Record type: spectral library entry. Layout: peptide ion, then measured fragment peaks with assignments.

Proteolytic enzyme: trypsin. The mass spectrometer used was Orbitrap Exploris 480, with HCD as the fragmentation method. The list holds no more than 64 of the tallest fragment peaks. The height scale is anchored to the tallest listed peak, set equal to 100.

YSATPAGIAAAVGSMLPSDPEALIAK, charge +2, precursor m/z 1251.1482
136.076 4.3% "Y immonium"
218.150 6.3% "y_2+"
226.119 5.4% "int(PAG)"
243.143 4.3%
298.140 5.0% "int(PEA)"
304.129 8.8% "b_3-H2O+"
311.207 9.0%
331.234 10.8% "y_3+"
339.202 12.3% "int(PAGI)"
405.176 6.2% "b_4-H2O+"
410.239 10.0% "int(PAGIA)"
423.187 8.8% "b_4+"
444.315 4.6% "y_4+"
481.278 10.4% "int(PAGIAA)"
515.359 7.6% "y_5+"
524.312 6.9%
552.313 12.1%
580.302 4.5%
597.245 5.5%
630.293 5.1% "b_7-H2O+"
648.295 5.1% "b_7+"
651.379 12.3%
653.373 5.6%
710.337 10.5%
733.388 4.5% "a_8+"
741.451 67.4% "y_7+"
743.366 18.1% "b_8-H2O+"
761.380 18.3% "b_8+"
814.417 6.2% "b_9-H2O+"
823.432 9.2%
832.419 8.6% "b_9+"
856.466 5.7% "y_8+"
885.441 6.9% "b_10-H2O+"
894.469 6.5%
903.460 9.6% "b_10+"
956.490 9.1% "b_11-H2O+"
974.492 14.2% "b_11+"
1039.563 9.6%
1040.083 7.5%
1040.561 100.0% "y_10+"
1040.838 5.8%
1055.549 8.9% "b_12-H2O+"
1073.552 17.3% "b_12+"
1153.649 27.1% "y_11+"
1284.677 11.1% "y_12+"
1285.703 7.9%
1330.618 4.5%
1331.647 5.6%
1371.703 14.6% "y_13+"
1428.739 67.0% "y_14+"
1443.727 5.3% "b_16-H2O+"
1461.767 15.1% "b_16+"
1462.741 7.1%
1527.812 26.8% "y_15+"
1598.846 20.2% "y_16+"
1599.851 23.5% "y_16+ 13C"
1669.896 22.8% "y_17+"
1671.870 5.1%
1740.927 30.1% "y_18+"
1741.908 27.0%
1854.963 5.4%
1911.020 6.4% "y_20+"
2079.075 7.3% "y_22+"
2080.118 7.5%
Probability: 99%

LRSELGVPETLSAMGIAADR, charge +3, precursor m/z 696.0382
101.071 13.2%
104.053 10.0% "M immonium"
110.071 7.0%
120.081 16.3%
129.102 12.3%
136.075 10.6%
148.061 7.2%
159.076 7.3%
175.119 28.7% "y_1+"
185.165 38.7%
186.123 23.2%
187.071 11.1%
187.107 8.1%
199.108 6.9%
213.160 24.2%
215.138 9.2%
227.102 20.2%
233.132 7.7%
258.109 9.1% "int(AAD)"
261.126 6.7%
274.186 6.9%
288.204 6.6%
310.139 18.7% "int(PET-H2O)"
328.148 13.9% "int(PET)"
328.190 45.1%
361.182 8.6% "y_3+"
369.140 69.9%
393.193 7.7%
399.261 11.6%
427.254 14.3%
432.220 22.2% "y_4+"
440.176 46.8%
441.269 7.0%
508.286 9.2%
510.255 6.9%
539.331 8.8%
545.304 12.1% "y_5+"
557.820 44.1%
559.356 7.8%
602.325 60.4% "y_6+"
637.331 7.5%
656.377 11.4% "b_6+"
717.369 14.7%
724.363 34.8%
727.446 23.6% "a_7+"
733.366 38.5% "y_7+"
736.361 8.2%
740.409 11.6%
741.403 7.7%
755.439 100.0% "b_7+"
804.402 65.5% "y_8+"
852.419 51.8%
887.471 8.0%
891.433 55.9% "y_9+"
934.491 8.3%
951.464 18.4%
965.504 48.7%
981.541 11.9% "b_9+"
1004.515 12.7% "y_10+"
1022.507 9.1%
1064.573 23.0% "b_10-H2O+"
1082.582 12.1% "b_10+"
1105.561 9.4% "y_11+"
1179.600 44.3%
Probability: 99%

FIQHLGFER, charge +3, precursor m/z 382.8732
102.055 2.7% "E immonium"
110.071 5.8% "H immonium"
120.081 82.6% "F immonium"
129.102 11.9%
130.086 2.7%
136.075 8.3%
147.113 8.6%
157.133 100.0%
175.119 7.7% "y_1+"
185.129 22.6%
185.164 53.4%
186.128 2.4%
187.108 5.0%
187.143 2.4%
197.128 9.9%
204.134 22.6%
213.159 16.6%
215.139 14.9%
219.149 2.7%
225.122 4.4%
233.164 27.8% "a_2+"
235.144 3.9%
243.132 3.5%
248.161 3.2%
249.097 5.4%
249.158 4.8%
261.158 11.4% "b_2+"
261.656 4.0%
262.150 25.5%
270.192 4.2%
275.166 3.5%
277.155 2.0%
301.150 2.0%
305.181 15.2%
319.160 21.0%
355.282 3.0%
372.191 2.2% "b_3-NH3+"
375.235 17.0%
376.184 3.0%
379.699 2.9% "y_6++"
404.250 9.3%
432.244 12.7%
434.724 4.3% "y_7-H2O++"
435.219 5.6% "y_7-NH3++"
442.280 3.1%
451.227 2.2% "y_3+"
487.326 3.1%
488.315 2.1%
502.334 4.7%
503.276 5.8%
508.251 10.1% "y_4+"
522.302 26.2%
533.306 2.0%
549.324 4.3%
551.318 58.3%
561.300 2.2%
579.312 73.0%
621.333 9.0% "y_5+"
622.328 2.4% "b_5-NH3+"
650.354 11.3%
651.349 6.5%
664.402 23.5%
692.393 2.4%
758.394 5.8% "y_6+"
Probability: 99%